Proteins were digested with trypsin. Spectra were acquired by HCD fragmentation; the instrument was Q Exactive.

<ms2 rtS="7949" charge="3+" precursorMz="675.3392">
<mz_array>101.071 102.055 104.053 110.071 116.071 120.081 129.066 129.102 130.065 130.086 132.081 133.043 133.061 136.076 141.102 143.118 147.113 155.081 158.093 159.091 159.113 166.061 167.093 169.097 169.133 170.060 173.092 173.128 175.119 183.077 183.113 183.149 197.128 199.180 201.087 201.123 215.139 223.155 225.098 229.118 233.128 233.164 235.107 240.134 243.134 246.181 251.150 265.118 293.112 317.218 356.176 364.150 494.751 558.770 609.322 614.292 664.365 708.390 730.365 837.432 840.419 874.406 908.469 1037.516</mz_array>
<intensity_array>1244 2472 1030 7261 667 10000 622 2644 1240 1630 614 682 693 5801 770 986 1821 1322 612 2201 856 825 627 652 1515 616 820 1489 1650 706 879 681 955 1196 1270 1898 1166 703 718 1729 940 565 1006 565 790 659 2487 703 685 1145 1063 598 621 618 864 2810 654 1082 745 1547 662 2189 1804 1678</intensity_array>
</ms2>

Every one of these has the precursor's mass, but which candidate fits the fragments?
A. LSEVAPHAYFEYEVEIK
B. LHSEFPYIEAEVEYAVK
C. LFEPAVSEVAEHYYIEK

B
Per candidate, the matched b and y ions number 2 for A, 14 for B and 1 for C.

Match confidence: near certain, 99%
Peak assignments: 120.081: immonium F, 110.071: immonium H, 136.076: immonium Y, 614.292: b5+, 129.102: y1-H2O+, 251.150: b2+, 102.055: immonium E, 874.406: b7+, 201.123: internal EV-CO, 147.113: y1+, 908.469: y8+, 229.118: internal EV, 1037.516: y9+, 130.086: y1-NH3+, 837.432: y7+, 201.087: internal EA, 215.139: internal IE-CO, 317.218: y3+, 708.390: y6+, 356.176: b6++, 235.107: internal YA, 609.322: y5+, 159.113: y3++, 173.092: internal EA-CO, 243.134: internal IE, 225.098: internal HS, 183.077: internal EA-H2O, 223.155: a2+, 265.118: internal EY-CO, 293.112: internal EY, 246.181: y2+, 558.770: b9++, 364.150: internal SEF